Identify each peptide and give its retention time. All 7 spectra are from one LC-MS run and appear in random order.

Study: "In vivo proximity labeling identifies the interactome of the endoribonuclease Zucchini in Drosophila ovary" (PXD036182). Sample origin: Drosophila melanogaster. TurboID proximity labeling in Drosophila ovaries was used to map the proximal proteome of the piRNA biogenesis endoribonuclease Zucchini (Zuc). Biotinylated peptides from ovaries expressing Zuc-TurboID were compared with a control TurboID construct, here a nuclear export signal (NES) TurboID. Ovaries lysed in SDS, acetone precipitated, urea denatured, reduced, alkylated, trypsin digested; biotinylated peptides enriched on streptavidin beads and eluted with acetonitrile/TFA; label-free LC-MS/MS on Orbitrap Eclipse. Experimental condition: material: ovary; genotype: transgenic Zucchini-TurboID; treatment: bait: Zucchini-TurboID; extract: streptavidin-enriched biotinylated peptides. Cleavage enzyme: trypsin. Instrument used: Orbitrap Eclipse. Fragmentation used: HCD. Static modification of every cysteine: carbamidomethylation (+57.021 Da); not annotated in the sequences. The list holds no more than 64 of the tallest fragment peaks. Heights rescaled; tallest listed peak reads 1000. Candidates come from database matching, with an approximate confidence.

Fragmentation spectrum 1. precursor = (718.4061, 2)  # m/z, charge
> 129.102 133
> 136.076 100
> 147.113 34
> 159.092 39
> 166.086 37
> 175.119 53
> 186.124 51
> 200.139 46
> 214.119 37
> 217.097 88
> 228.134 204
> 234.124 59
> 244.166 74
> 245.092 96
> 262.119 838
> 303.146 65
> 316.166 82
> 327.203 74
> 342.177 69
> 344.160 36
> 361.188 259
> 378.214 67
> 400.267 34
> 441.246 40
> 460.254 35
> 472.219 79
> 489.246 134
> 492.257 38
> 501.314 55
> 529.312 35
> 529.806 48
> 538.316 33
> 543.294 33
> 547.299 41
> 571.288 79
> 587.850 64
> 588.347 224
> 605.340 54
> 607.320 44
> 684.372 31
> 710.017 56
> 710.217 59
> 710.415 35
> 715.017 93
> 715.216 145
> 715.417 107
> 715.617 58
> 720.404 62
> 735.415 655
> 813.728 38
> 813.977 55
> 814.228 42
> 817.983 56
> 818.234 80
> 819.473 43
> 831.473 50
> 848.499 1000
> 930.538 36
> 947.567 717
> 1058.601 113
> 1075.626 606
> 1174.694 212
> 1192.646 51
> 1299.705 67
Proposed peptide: FNVQVIFSTRPK
Estimated probability: 0.99
Annotated peaks:
> 129.102 133 = y1-H2O
> 136.076 100 = ?
> 147.113 34 = y1
> 159.092 39 = ?
> 166.086 37 = ?
> 175.119 53 = ?
> 186.124 51 = int. NV-CO
> 200.139 46 = int. VQ-CO
> 214.119 37 = int. NV
> 217.097 88 = ?
> 228.134 204 = int. VQ
> 234.124 59 = a2
> 244.166 74 = y2
> 245.092 96 = b2-NH3
> 262.119 838 = b2
> 303.146 65 = ?
> 316.166 82 = ?
> 327.203 74 = int. VQV
> 342.177 69 = int. NVQ
> 344.160 36 = b3-NH3
> 361.188 259 = b3
> 378.214 67 = ?
> 400.267 34 = y3
> 441.246 40 = int. NVQV
> 460.254 35 = ?
> 472.219 79 = b4-NH3
> 489.246 134 = b4
> 492.257 38 = int. FSTR
> 501.314 55 = y4
> 529.312 35 = y9-H2O++
> 529.806 48 = y9-NH3++
> 538.316 33 = y9++
> 543.294 33 = ?
> 547.299 41 = ?
> 571.288 79 = b5-NH3
> 587.850 64 = y10++
> 588.347 224 = y5
> 605.340 54 = ?
> 607.320 44 = ?
> 684.372 31 = b6-NH3
> 710.017 56 = ?
> 710.217 59 = ?
> 710.415 35 = ?
> 715.017 93 = ?
> 715.216 145 = ?
> 715.417 107 = ?
> 715.617 58 = ?
> 720.404 62 = ?
> 735.415 655 = y6
> 813.728 38 = ?
> 813.977 55 = ?
> 814.228 42 = ?
> 817.983 56 = ?
> 818.234 80 = ?
> 819.473 43 = ?
> 831.473 50 = y7-NH3
> 848.499 1000 = y7
> 930.538 36 = y8-NH3
> 947.567 717 = y8
> 1058.601 113 = y9-NH3
> 1075.626 606 = y9
> 1174.694 212 = y10
> 1192.646 51 = b10
> 1299.705 67 = ?
Elution time: 41.6 minutes

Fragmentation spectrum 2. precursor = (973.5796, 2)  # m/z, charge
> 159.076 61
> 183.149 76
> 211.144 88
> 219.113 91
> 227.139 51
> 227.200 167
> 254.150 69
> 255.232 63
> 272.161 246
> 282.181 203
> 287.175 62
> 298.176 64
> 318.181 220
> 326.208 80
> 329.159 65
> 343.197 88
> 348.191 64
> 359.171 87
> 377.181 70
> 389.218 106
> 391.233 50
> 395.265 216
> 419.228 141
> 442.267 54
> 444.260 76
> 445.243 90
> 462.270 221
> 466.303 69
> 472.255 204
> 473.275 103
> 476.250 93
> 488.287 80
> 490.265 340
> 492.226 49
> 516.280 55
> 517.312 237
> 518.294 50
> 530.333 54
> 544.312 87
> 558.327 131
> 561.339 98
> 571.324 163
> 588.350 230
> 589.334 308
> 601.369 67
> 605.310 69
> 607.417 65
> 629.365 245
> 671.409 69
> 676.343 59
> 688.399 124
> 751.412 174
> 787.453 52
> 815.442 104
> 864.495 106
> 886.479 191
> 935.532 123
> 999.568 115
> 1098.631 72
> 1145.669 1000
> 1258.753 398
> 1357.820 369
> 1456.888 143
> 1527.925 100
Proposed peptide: TGLFAVVLPIALYAWALK
Estimated probability: 0.99
Annotated peaks:
> 159.076 61 = b2
> 183.149 76 = int. LP-CO
> 211.144 88 = int. LP
> 219.113 91 = int. FA
> 227.139 51 = ?
> 227.200 167 = ?
> 254.150 69 = b3-H2O
> 255.232 63 = ?
> 272.161 246 = b3
> 282.181 203 = int. PIA
> 287.175 62 = ?
> 298.176 64 = ?
> 318.181 220 = int. GLF
> 326.208 80 = ?
> 329.159 65 = int. AWA
> 343.197 88 = ?
> 348.191 64 = int. ALY
> 359.171 87 = ?
> 377.181 70 = ?
> 389.218 106 = int. GLFA
> 391.233 50 = a4
> 395.265 216 = int. LPIA
> 419.228 141 = b4
> 442.267 54 = ?
> 444.260 76 = ?
> 445.243 90 = ?
> 462.270 221 = a5
> 466.303 69 = ?
> 472.255 204 = b5-H2O
> 473.275 103 = ?
> 476.250 93 = ?
> 488.287 80 = ?
> 490.265 340 = b5
> 492.226 49 = int. YAWA
> 516.280 55 = ?
> 517.312 237 = y4
> 518.294 50 = ?
> 530.333 54 = ?
> 544.312 87 = ?
> 558.327 131 = int. PIALY
> 561.339 98 = a6
> 571.324 163 = b6-H2O
> 588.350 230 = y5
> 589.334 308 = b6
> 601.369 67 = ?
> 605.310 69 = ?
> 607.417 65 = ?
> 629.365 245 = int. PIALYA
> 671.409 69 = ?
> 676.343 59 = ?
> 688.399 124 = b7
> 751.412 174 = y6
> 787.453 52 = ?
> 815.442 104 = ?
> 864.495 106 = y7
> 886.479 191 = ?
> 935.532 123 = y8
> 999.568 115 = ?
> 1098.631 72 = ?
> 1145.669 1000 = y10
> 1258.753 398 = y11
> 1357.820 369 = y12
> 1456.888 143 = y13
> 1527.925 100 = y14
Elution time: 106.1 minutes

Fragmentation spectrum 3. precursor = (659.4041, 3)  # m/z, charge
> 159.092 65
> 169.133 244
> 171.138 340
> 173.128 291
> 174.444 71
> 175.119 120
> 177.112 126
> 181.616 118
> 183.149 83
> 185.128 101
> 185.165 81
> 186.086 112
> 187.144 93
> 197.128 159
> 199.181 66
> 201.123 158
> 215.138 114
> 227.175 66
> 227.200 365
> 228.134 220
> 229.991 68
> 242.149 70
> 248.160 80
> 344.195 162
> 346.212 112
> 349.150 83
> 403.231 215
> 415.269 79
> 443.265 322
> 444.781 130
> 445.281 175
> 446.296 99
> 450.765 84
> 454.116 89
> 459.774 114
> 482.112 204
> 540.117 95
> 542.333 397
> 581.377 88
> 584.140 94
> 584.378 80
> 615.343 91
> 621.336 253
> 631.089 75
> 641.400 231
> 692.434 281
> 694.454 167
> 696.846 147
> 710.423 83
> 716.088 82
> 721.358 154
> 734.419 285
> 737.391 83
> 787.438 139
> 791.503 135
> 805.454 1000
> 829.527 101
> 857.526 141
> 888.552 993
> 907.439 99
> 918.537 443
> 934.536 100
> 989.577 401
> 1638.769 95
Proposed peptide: EHLGLALALAVPVFVVVTK
Estimated probability: 0.99
Annotated peaks:
> 159.092 65 = ?
> 169.133 244 = int. VP-CO
> 171.138 340 = ?
> 173.128 291 = int. VT-CO
> 174.444 71 = ?
> 175.119 120 = ?
> 177.112 126 = ?
> 181.616 118 = ?
> 183.149 83 = ?
> 185.128 101 = int. LA
> 185.165 81 = ?
> 186.086 112 = ?
> 187.144 93 = ?
> 197.128 159 = int. VP
> 199.181 66 = ?
> 201.123 158 = int. VT
> 215.138 114 = y4-NH3++
> 227.175 66 = ?
> 227.200 365 = ?
> 228.134 220 = ?
> 229.991 68 = ?
> 242.149 70 = int. GLA
> 248.160 80 = y2
> 344.195 162 = int. PVF
> 346.212 112 = int. VFV
> 349.150 83 = ?
> 403.231 215 = b8++
> 415.269 79 = ?
> 443.265 322 = int. VPVF
> 444.781 130 = y8++
> 445.281 175 = int. VFVV
> 446.296 99 = y4
> 450.765 84 = b9-H2O++
> 454.116 89 = ?
> 459.774 114 = b9++
> 482.112 204 = ?
> 540.117 95 = ?
> 542.333 397 = int. PVFVV
> 581.377 88 = ?
> 584.140 94 = ?
> 584.378 80 = ?
> 615.343 91 = ?
> 621.336 253 = b6
> 631.089 75 = ?
> 641.400 231 = int. PVFVVV
> 692.434 281 = y6
> 694.454 167 = ?
> 696.846 147 = ?
> 710.423 83 = ?
> 716.088 82 = ?
> 721.358 154 = ?
> 734.419 285 = b7
> 737.391 83 = ?
> 787.438 139 = b8-H2O
> 791.503 135 = y7
> 805.454 1000 = b8
> 829.527 101 = ?
> 857.526 141 = ?
> 888.552 993 = y8
> 907.439 99 = ?
> 918.537 443 = b9
> 934.536 100 = ?
> 989.577 401 = b10
> 1638.769 95 = ?
Elution time: 87.8 minutes

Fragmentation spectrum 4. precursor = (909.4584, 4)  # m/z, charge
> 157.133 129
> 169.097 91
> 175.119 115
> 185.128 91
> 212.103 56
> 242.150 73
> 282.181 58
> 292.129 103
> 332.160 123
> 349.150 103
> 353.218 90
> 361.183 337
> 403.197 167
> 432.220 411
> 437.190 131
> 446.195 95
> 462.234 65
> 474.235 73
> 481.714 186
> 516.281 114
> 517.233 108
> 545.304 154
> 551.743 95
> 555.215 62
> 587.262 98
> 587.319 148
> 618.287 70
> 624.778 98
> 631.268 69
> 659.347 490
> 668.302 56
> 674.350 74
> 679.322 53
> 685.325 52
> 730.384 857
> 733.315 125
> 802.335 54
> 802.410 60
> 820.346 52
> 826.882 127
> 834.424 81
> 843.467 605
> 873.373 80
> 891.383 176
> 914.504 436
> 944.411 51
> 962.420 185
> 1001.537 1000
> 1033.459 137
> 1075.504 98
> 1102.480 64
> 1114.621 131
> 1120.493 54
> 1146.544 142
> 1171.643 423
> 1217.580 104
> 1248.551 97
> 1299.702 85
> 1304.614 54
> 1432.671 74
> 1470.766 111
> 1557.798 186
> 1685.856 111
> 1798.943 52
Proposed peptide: ALPAYASGADSAAASAGYQLLQSGNQGLSALANIAGER
Estimated probability: 0.99
Annotated peaks:
> 157.133 129 = a2
> 169.097 91 = int. PA
> 175.119 115 = y1
> 185.128 91 = b2
> 212.103 56 = ?
> 242.150 73 = int. QL
> 282.181 58 = b3
> 292.129 103 = int. YQ
> 332.160 123 = int. PAY
> 349.150 103 = int. GYQ
> 353.218 90 = b4
> 361.183 337 = y3
> 403.197 167 = int. PAYA
> 432.220 411 = y4
> 437.190 131 = ?
> 446.195 95 = ?
> 462.234 65 = int. GYQL
> 474.235 73 = ?
> 481.714 186 = ?
> 516.281 114 = b5
> 517.233 108 = ?
> 545.304 154 = y5
> 551.743 95 = ?
> 555.215 62 = ?
> 587.262 98 = ?
> 587.319 148 = b6
> 618.287 70 = ?
> 624.778 98 = ?
> 631.268 69 = ?
> 659.347 490 = y6
> 668.302 56 = ?
> 674.350 74 = b7
> 679.322 53 = ?
> 685.325 52 = ?
> 730.384 857 = y7
> 733.315 125 = ?
> 802.335 54 = ?
> 802.410 60 = b9
> 820.346 52 = ?
> 826.882 127 = ?
> 834.424 81 = y17-H2O++
> 843.467 605 = y8
> 873.373 80 = ?
> 891.383 176 = ?
> 914.504 436 = y9
> 944.411 51 = ?
> 962.420 185 = ?
> 1001.537 1000 = y10
> 1033.459 137 = ?
> 1075.504 98 = b12
> 1102.480 64 = ?
> 1114.621 131 = y11
> 1120.493 54 = ?
> 1146.544 142 = b13
> 1171.643 423 = y12
> 1217.580 104 = b14
> 1248.551 97 = ?
> 1299.702 85 = y13
> 1304.614 54 = b15
> 1432.671 74 = b17
> 1470.766 111 = y15
> 1557.798 186 = y16
> 1685.856 111 = y17
> 1798.943 52 = y18
Elution time: 68.7 minutes

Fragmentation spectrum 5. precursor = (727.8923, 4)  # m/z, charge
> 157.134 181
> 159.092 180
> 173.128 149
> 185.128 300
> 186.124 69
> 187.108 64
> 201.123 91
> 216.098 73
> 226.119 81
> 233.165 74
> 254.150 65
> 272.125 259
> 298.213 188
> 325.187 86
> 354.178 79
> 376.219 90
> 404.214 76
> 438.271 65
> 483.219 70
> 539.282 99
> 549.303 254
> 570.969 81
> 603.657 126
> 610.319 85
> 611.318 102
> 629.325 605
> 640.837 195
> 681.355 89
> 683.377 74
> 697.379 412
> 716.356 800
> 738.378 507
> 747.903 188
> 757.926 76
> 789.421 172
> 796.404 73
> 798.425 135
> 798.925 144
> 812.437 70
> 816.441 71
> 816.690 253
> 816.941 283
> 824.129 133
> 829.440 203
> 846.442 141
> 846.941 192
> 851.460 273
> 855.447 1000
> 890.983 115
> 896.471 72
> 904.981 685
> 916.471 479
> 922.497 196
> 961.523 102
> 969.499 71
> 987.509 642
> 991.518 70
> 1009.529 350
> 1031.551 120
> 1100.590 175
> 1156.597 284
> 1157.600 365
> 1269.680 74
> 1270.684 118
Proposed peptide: RLSQKHMVNWITTNVLASISPQQEK
Estimated probability: 0.99
Annotated peaks:
> 157.134 181 = int. LA-CO
> 159.092 180 = W immonium
> 173.128 149 = int. LS-CO
> 185.128 300 = int. LA
> 186.124 69 = ?
> 187.108 64 = ?
> 201.123 91 = int. LS
> 216.098 73 = int. SQ
> 226.119 81 = int. PQ
> 233.165 74 = ?
> 254.150 65 = ?
> 272.125 259 = ?
> 298.213 188 = ?
> 325.187 86 = ?
> 354.178 79 = int. PQQ
> 376.219 90 = ?
> 404.214 76 = y3
> 438.271 65 = ?
> 483.219 70 = int. PQQE
> 539.282 99 = b9-NH3++
> 549.303 254 = ?
> 570.969 81 = ?
> 603.657 126 = b15+++
> 610.319 85 = ?
> 611.318 102 = y5-H2O
> 629.325 605 = y5
> 640.837 195 = b10++
> 681.355 89 = ?
> 683.377 74 = ?
> 697.379 412 = b11++
> 716.356 800 = y6
> 738.378 507 = ?
> 747.903 188 = b12++
> 757.926 76 = ?
> 789.421 172 = b13-H2O++
> 796.404 73 = ?
> 798.425 135 = b13++
> 798.925 144 = b13++ 13C
> 812.437 70 = ?
> 816.441 71 = ?
> 816.690 253 = ?
> 816.941 283 = ?
> 824.129 133 = ?
> 829.440 203 = y7
> 846.442 141 = b14-H2O++
> 846.941 192 = b14-NH3++
> 851.460 273 = ?
> 855.447 1000 = b14++
> 890.983 115 = ?
> 896.471 72 = b15-NH3++
> 904.981 685 = b15++
> 916.471 479 = y8
> 922.497 196 = ?
> 961.523 102 = b16++
> 969.499 71 = y9-H2O
> 987.509 642 = y9
> 991.518 70 = ?
> 1009.529 350 = ?
> 1031.551 120 = b18-H2O++
> 1100.590 175 = y10
> 1156.597 284 = ?
> 1157.600 365 = ?
> 1269.680 74 = ?
> 1270.684 118 = ?
Elution time: 48.7 minutes

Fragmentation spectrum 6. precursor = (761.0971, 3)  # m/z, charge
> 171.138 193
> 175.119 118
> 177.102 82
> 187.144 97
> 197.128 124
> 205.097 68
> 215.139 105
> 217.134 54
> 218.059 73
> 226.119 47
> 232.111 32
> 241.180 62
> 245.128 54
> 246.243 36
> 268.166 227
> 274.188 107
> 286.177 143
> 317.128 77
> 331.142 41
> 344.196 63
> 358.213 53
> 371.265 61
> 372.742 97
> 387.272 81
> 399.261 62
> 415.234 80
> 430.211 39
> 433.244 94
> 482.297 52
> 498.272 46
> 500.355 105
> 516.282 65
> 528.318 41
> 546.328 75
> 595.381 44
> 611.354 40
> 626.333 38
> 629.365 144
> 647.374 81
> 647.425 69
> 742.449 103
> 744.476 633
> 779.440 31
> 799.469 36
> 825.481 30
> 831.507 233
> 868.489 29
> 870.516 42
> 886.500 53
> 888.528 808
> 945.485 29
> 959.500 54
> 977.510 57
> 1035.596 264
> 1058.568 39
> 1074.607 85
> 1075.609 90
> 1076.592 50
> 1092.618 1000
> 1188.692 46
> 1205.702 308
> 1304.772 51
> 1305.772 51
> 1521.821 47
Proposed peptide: ITALFTIGCVLGFGSPFLIVR
Estimated probability: 0.99
Annotated peaks:
> 171.138 193 = ?
> 175.119 118 = y1
> 177.102 82 = int. GF-CO
> 187.144 97 = a2
> 197.128 124 = b2-H2O
> 205.097 68 = int. GF
> 215.139 105 = b2
> 217.134 54 = int. PF-CO
> 218.059 73 = int. GC
> 226.119 47 = ?
> 232.111 32 = ?
> 241.180 62 = ?
> 245.128 54 = int. PF
> 246.243 36 = ?
> 268.166 227 = b3-H2O
> 274.188 107 = y2
> 286.177 143 = b3
> 317.128 77 = int. GCV
> 331.142 41 = int. IGC
> 344.196 63 = ?
> 358.213 53 = int. PFL
> 371.265 61 = a4
> 372.742 97 = y6++
> 387.272 81 = y3
> 399.261 62 = b4
> 415.234 80 = ?
> 430.211 39 = int. IGCV
> 433.244 94 = int. TALF
> 482.297 52 = ?
> 498.272 46 = ?
> 500.355 105 = y4
> 516.282 65 = ?
> 528.318 41 = b5-H2O
> 546.328 75 = b5
> 595.381 44 = ?
> 611.354 40 = ?
> 626.333 38 = ?
> 629.365 144 = b6-H2O
> 647.374 81 = b6
> 647.425 69 = y5
> 742.449 103 = b7-H2O
> 744.476 633 = y6
> 779.440 31 = ?
> 799.469 36 = b8-H2O
> 825.481 30 = ?
> 831.507 233 = y7
> 868.489 29 = y16++
> 870.516 42 = y8-H2O
> 886.500 53 = ?
> 888.528 808 = y8
> 945.485 29 = ?
> 959.500 54 = b9-H2O
> 977.510 57 = b9
> 1035.596 264 = y9
> 1058.568 39 = b10-H2O
> 1074.607 85 = y10-H2O
> 1075.609 90 = y10-H2O 13C
> 1076.592 50 = ?
> 1092.618 1000 = y10
> 1188.692 46 = ?
> 1205.702 308 = y11
> 1304.772 51 = y12
> 1305.772 51 = y12 13C
> 1521.821 47 = y14
Elution time: 103.5 minutes

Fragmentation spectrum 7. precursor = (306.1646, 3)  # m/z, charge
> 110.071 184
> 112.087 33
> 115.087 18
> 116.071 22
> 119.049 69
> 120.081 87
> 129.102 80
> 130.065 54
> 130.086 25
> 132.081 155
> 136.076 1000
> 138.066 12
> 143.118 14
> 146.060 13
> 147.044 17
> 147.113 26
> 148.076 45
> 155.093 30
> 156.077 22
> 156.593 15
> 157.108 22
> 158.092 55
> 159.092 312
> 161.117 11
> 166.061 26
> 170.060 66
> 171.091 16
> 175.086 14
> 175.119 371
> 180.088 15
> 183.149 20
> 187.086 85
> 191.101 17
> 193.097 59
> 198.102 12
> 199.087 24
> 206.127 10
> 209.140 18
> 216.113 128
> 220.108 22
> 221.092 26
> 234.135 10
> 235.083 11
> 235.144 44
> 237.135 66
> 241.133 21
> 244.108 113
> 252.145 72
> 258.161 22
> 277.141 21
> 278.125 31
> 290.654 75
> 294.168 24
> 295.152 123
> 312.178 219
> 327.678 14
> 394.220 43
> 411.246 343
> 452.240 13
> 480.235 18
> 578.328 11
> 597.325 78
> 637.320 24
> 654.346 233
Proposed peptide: VYGWVHR
Estimated probability: 0.99
Annotated peaks:
> 110.071 184 = H immonium
> 112.087 33 = R-NH3 immonium
> 115.087 18 = ?
> 116.071 22 = ?
> 119.049 69 = ?
> 120.081 87 = ?
> 129.102 80 = ?
> 130.065 54 = ?
> 130.086 25 = ?
> 132.081 155 = ?
> 136.076 1000 = Y immonium
> 138.066 12 = ?
> 143.118 14 = ?
> 146.060 13 = ?
> 147.044 17 = ?
> 147.113 26 = ?
> 148.076 45 = ?
> 155.093 30 = ?
> 156.077 22 = ?
> 156.593 15 = y2++
> 157.108 22 = y1-H2O
> 158.092 55 = y1-NH3
> 159.092 312 = W immonium
> 161.117 11 = ?
> 166.061 26 = ?
> 170.060 66 = ?
> 171.091 16 = ?
> 175.086 14 = ?
> 175.119 371 = y1
> 180.088 15 = ?
> 183.149 20 = ?
> 187.086 85 = ?
> 191.101 17 = ?
> 193.097 59 = int. YG-CO
> 198.102 12 = ?
> 199.087 24 = ?
> 206.127 10 = y3++
> 209.140 18 = int. VH-CO
> 216.113 128 = int. GW-CO
> 220.108 22 = ?
> 221.092 26 = int. YG
> 234.135 10 = ?
> 235.083 11 = ?
> 235.144 44 = a2
> 237.135 66 = int. VH
> 241.133 21 = ?
> 244.108 113 = int. GW
> 252.145 72 = ?
> 258.161 22 = ?
> 277.141 21 = ?
> 278.125 31 = ?
> 290.654 75 = y4-NH3++
> 294.168 24 = y2-H2O
> 295.152 123 = y2-NH3
> 312.178 219 = y2
> 327.678 14 = y5++
> 394.220 43 = y3-NH3
> 411.246 343 = y3
> 452.240 13 = ?
> 480.235 18 = int. GWVH
> 578.328 11 = ?
> 597.325 78 = y4
> 637.320 24 = y5-NH3
> 654.346 233 = y5
Elution time: 12.5 minutes